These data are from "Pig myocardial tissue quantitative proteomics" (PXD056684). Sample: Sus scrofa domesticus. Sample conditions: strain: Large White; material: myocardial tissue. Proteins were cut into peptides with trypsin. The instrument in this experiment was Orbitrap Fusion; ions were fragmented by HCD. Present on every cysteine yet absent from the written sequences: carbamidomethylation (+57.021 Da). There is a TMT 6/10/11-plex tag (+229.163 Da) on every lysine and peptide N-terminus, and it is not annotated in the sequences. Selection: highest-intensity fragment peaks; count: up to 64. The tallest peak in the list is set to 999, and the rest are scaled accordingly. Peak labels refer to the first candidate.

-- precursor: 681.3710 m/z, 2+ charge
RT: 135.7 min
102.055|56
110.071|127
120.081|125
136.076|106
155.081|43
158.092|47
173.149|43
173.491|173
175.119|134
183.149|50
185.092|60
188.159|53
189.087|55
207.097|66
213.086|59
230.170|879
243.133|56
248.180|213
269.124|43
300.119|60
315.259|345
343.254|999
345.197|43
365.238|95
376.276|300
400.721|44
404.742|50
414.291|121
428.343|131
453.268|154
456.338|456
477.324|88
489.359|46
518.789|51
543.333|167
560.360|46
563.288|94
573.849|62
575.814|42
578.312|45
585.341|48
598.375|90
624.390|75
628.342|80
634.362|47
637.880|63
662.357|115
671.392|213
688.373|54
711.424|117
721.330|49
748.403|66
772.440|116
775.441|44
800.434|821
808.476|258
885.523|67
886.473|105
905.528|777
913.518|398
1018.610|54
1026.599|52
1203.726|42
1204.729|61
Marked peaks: imm. E 102.055 | y2-H2O 189.087 | y2 207.097 | cleaved tag 230.170 | a1 315.259 | b1 343.254 | b2 414.291 | b3 543.333 | b4 671.392 | a5 772.440 | b5 800.434 | a6 885.523 | b6 913.518 | b7 1026.599
Hits:
  LAEQELIETS: 99%
Theoretical neutral mass: 1360.7289 Da | Bond coverage: 8 of 9 | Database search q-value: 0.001 | Cleavage: one end was not made by the enzyme